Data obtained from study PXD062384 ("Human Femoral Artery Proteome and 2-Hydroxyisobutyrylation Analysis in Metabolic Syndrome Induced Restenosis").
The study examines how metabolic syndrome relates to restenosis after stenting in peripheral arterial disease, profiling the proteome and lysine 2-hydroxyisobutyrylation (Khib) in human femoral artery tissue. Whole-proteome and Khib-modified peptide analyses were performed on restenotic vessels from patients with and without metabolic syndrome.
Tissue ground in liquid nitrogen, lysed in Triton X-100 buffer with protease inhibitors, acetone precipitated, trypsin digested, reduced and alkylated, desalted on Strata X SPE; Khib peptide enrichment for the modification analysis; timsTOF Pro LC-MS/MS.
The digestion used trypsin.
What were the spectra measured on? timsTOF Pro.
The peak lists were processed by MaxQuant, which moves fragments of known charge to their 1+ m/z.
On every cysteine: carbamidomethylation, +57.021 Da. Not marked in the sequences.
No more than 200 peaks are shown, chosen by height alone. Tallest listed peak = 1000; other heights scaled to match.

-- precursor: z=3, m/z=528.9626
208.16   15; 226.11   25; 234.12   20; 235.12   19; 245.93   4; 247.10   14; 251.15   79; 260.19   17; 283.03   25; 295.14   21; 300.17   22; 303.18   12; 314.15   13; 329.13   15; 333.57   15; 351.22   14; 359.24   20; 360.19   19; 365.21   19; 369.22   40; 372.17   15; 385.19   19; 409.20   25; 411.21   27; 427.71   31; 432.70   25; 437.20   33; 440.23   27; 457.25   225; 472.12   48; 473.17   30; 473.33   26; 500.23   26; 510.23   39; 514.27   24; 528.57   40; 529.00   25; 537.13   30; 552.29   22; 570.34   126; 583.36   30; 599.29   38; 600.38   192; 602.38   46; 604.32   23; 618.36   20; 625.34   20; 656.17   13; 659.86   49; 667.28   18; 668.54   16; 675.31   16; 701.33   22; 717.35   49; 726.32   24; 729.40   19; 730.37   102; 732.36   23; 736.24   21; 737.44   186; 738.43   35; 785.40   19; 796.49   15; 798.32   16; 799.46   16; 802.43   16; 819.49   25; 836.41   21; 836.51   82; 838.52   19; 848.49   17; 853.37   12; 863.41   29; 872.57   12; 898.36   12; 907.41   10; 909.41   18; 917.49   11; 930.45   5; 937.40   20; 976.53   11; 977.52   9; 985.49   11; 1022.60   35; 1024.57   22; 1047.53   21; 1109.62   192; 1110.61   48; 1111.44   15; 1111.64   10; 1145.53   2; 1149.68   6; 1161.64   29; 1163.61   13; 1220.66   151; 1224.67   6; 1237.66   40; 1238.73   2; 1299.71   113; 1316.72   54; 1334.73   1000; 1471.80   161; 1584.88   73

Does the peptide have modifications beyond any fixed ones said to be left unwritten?
None.

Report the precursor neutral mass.
1583.866 Da, where the mass equals 3 times (m/z − 1.00728).

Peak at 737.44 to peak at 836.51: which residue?
For a gap of 99.07, the match is valine (V), with residue mass 99.07.

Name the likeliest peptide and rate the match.
IHPQSWVHQIALR
Posterior probability: 0.99

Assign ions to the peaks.
251.15 = b2+, 359.24 = y3+, 369.22 = y6++, 583.36 = y5-NH3+, 600.38 = y5+, 732.36 = b6-NH3+, 737.44 = y6+, 819.49 = y7-NH3+, 836.51 = y7+, 985.49 = b8+, 1022.60 = y8+, 1109.62 = y9+, 1220.66 = y10-NH3+, 1237.66 = y10+, 1316.72 = y11-H2O+, 1334.73 = y11+, 1471.80 = y12+, 1584.88 = parent+

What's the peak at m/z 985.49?
mz=985.49; ion=b8+; description=the first 8 residues (IHPQSWVH), charge 1+

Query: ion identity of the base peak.
m/z 1334.73 = y11+; the last 11 residues (PQSWVHQIALR), charge 1+.

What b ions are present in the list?
b2 and b8.

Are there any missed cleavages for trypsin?
There are none.